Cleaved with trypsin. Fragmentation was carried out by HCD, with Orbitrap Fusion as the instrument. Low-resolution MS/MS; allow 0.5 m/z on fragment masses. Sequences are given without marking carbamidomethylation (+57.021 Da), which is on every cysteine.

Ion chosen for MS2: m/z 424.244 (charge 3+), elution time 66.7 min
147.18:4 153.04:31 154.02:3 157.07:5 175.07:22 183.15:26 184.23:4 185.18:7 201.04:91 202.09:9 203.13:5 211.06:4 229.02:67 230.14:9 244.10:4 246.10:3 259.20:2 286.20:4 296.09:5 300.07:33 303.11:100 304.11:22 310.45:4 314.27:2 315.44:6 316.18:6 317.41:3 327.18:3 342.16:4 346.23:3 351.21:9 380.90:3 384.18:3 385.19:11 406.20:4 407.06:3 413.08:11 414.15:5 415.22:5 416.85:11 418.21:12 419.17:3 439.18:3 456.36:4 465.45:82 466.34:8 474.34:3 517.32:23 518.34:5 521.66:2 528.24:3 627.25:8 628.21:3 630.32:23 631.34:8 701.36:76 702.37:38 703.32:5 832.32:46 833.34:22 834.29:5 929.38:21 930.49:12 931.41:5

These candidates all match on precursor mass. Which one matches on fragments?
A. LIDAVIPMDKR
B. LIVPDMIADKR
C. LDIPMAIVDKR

C, peptide LDIPMAIVDKR. Tally of matched b and y ions: 7 for A, 3 for B and 17 for C.

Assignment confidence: 99%
Peak annotations:
m/z 303.11: y2+
m/z 201.04: a2+
m/z 465.45: y8++
m/z 701.36: y6+
m/z 229.02: b2+
m/z 832.32: y7+
m/z 702.37: y6+ 13C
m/z 630.32: y5+
m/z 517.32: y4+
m/z 833.34: y7+ 13C
m/z 175.07: y1+
m/z 929.38: y8+
m/z 418.21: y3+
m/z 930.49: y8+ 13C
m/z 416.85: y7++
m/z 351.21: y6++
m/z 631.34: y5+ 13C
m/z 518.34: y4+ 13C
m/z 157.07: y1-H2O+
m/z 342.16: b3+
m/z 439.18: b4+
m/z 419.17: y3+ 13C
m/z 521.66: y9++